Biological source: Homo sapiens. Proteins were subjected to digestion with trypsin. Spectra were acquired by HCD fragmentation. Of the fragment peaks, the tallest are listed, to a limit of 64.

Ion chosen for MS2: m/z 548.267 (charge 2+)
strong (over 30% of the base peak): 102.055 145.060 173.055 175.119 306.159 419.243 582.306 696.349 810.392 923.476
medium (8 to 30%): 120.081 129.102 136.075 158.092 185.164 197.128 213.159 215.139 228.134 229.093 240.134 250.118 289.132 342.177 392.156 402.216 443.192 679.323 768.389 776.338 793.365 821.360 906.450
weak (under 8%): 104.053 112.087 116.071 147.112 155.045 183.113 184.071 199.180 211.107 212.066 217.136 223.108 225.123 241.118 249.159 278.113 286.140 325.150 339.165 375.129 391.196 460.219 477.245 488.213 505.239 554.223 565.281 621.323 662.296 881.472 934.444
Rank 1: (+43.01)-ELNNYIMR, 99%
Modified residues: carbamylation on the N-terminus
Chemical formula: C46H74N14O15S
Calculated mass: 1094.5179 Da
Organism: Homo sapiens
Measured neutral mass: 1094.519 Da
Peak annotations:
y(1) +R 175.119
y(2) +M 306.159
y(3) +I 419.243
y(4) +Y 582.306
y(5) +N 696.349
y(6) +N 810.392
y(7) +L 923.476
b(1) +(+43.01)-E 173.055
b(2) +L 286.140
y(1)-NH3 158.092
y(2)-NH3 289.132
y(3)-NH3 402.216
y(4)-NH3 565.281
y(5)-NH3 679.323
y(6)-NH3 793.365
y(7)-NH3 906.450
a(1) 145.060
internal LN 228.134
internal NN 229.093
internal NY-CO 250.118
internal NY 278.113
internal LNN 342.177
internal NYI 391.196
internal NNY 392.156
internal LNNY 505.239
Imm-E 102.055
Imm-M 104.053
Imm-R-NH3 112.087
Imm-Y 136.075